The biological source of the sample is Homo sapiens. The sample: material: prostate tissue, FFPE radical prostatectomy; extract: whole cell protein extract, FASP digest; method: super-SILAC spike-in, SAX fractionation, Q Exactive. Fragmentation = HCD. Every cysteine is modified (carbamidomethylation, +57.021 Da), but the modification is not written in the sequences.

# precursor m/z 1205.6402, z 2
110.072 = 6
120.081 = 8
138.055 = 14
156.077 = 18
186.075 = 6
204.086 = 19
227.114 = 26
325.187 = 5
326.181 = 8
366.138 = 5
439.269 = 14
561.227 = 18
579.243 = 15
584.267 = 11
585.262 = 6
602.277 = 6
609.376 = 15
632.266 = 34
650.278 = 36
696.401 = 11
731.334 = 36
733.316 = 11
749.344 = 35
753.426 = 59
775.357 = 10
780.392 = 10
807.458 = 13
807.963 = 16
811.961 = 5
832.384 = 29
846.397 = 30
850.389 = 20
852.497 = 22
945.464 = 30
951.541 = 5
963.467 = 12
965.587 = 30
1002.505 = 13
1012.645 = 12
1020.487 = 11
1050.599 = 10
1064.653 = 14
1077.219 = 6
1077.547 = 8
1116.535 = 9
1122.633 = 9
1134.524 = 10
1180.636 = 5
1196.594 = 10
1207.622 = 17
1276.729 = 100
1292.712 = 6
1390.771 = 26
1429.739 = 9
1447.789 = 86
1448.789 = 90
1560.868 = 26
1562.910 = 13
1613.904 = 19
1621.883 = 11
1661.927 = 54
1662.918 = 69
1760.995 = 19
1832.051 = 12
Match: GSDFTAAVTLGNPDVLVGSGILVAH
Certainty: near certain, 99%
Formula: C107H172N28O35
Matched intensity: 77%
From protein: Mitochondrial import receptor subunit TOM40 homolog (TOMM40, O96008)
Residues: 196-220
Measured neutral mass: 2409.266 Da
Explained peaks: y(1) (156.08); y(2) (227.11); y(3) (326.18); y(4) (439.27); y(6) (609.38); y(7) (696.40); y(8) (753.43); y(9) (852.50); y(10) (965.59); y(11) (1064.65); y(13) (1276.73); y(14) (1390.77); y(15) (1447.79); y(16) (1560.87); y(17) (1661.93); y(18) (1761.00); y(19) (1832.05); b(6) (579.24); b(7) (650.28); b(8) (749.34); b(9) (850.39); b(10) (963.47); b(11) (1020.49); b(12) (1134.52); b(6)-H2O (561.23); b(7)-H2O (632.27); b(8)-H2O (731.33); b(9)-H2O (832.38); b(10)-H2O (945.46); b(11)-H2O (1002.51); b(12)-H2O (1116.54); immonium H (110.07); immonium F (120.08); y(15) isotope (1448.79); y(17) isotope (1662.92)